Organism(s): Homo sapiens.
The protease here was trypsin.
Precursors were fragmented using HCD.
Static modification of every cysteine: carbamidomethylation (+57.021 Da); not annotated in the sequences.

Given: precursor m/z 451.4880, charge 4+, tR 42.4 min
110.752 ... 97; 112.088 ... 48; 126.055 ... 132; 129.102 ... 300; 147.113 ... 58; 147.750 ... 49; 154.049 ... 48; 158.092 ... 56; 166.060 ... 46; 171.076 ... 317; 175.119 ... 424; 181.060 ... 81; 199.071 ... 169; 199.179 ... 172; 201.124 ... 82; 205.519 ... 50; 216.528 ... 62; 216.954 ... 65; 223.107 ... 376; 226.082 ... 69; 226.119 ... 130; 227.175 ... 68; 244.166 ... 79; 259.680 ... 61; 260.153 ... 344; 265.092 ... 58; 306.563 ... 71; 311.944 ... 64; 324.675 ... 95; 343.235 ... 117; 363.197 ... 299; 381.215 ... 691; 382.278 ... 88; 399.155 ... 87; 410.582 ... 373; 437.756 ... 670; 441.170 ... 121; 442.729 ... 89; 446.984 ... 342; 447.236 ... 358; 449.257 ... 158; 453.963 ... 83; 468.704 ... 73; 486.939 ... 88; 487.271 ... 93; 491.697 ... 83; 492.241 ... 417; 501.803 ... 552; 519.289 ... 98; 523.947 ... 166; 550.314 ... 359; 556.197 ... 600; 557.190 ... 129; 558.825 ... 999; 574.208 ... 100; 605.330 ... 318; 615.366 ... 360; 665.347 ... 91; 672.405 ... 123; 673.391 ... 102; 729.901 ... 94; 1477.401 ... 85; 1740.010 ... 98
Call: QSENDLNKLLESTRR
Probability: 99%
Lower-ranked matches: none in contention
Modifications: none
Chemical formula: C73H127N25O28
Mass error: -3.0 ppm
Explained intensity: 59%
Bond coverage: 9 of 14
Fragment ions:
112.088,R-NH3 immonium
158.092,y1-NH3
175.119,y1
199.071,b2-NH3
199.179,internal LL-CO
227.175,internal LL
260.153,y4++
324.675,y5++
381.215,y6++
410.582,y10+++
437.756,y7++
441.170,b4-H2O
446.984,parent-H2O++++
447.236,parent-NH3++++
486.939,y12+++
487.271,y12+++ M+1
501.803,y8++
550.314,y9-NH3++
556.197,b5-H2O
558.825,y9++
574.208,b5
615.366,y10++
729.901,y12++